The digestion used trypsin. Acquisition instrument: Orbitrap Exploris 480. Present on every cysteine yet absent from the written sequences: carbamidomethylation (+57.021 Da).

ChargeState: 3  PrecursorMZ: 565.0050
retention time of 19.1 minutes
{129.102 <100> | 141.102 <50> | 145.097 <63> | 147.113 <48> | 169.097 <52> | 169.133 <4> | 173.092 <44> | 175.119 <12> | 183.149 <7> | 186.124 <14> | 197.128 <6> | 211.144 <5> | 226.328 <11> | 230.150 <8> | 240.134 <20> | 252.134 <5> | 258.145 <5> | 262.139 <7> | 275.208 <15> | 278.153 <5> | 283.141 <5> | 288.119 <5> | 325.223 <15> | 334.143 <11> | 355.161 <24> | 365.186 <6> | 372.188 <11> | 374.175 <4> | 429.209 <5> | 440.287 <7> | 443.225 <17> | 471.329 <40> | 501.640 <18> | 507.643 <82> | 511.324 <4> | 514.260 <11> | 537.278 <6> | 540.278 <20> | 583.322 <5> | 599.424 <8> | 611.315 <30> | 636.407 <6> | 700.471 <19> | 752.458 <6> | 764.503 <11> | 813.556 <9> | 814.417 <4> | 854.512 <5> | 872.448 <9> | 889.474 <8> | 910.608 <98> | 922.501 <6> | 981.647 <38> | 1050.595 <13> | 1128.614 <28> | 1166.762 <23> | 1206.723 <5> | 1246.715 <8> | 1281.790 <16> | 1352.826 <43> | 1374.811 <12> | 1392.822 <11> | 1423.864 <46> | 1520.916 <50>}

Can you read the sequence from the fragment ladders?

The precursor at m/z 565.0050 with charge 3+ has a neutral mass of 1691.993 Da.

From the C-terminus, the y series, with water plus one proton (19.018) as its origin:
y1 147.113: +128.095 = K
y2 275.208: +128.095 = K
y4 471.329: +196.121 = a gap that may be P + V (this step gives no order)
y5 599.424: +128.095 = K
y6 700.471: +101.047 = T
y7 813.556: +113.085 = L/I
y8 910.608: +97.052 = P
y9 981.647: +71.039 = A
y11 1166.762: +185.115 = a gap that may be G + K (this step gives no order)
y12 1281.790: +115.028 = D
y13 1352.826: +71.036 = A
y14 1423.864: +71.038 = A
y15 1520.916: +97.052 = P
Final y -> MH+: 172.08 = a gap that may be A + T (this step gives no order)

Partial sequence: <gap 172.08>PAAD<gap 185.115>APLTK<gap 196.121>KK. Read L as L or I.

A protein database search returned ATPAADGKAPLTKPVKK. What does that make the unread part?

- AT: calculated 172.085, observed 172.08
- GK: calculated 185.116, observed 185.115
- PV: calculated 196.121, observed 196.121
Peptide mass: 1691.993 Da (calculated).

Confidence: 99%
Labelled peaks:
- 129.102: y1-H2O
- 141.102: int. PA-CO
- 145.097: a2
- 147.113: y1
- 169.097: int. PA
- 169.133: int. PV-CO
- 173.092: b2
- 183.149: int. PL-CO
- 186.124: int. GK
- 197.128: int. PV
- 211.144: int. PL
- 230.150: int. TK
- 240.134: int. PAA
- 252.134: b3-H2O
- 275.208: y2
- 325.223: int. KPV
- 355.161: int. PAAD
- 372.188: int. ADGK
- 440.287: int. PLTK
- 471.329: y4
- 507.643: y15+++
- 540.278: int. PAADGK
- 599.424: y5
- 636.407: int. PLTKPV
- 700.471: y6
- 813.556: y7
- 910.608: y8
- 981.647: y9
- 1166.762: y11
- 1281.790: y12
- 1352.826: y13
- 1423.864: y14
- 1520.916: y15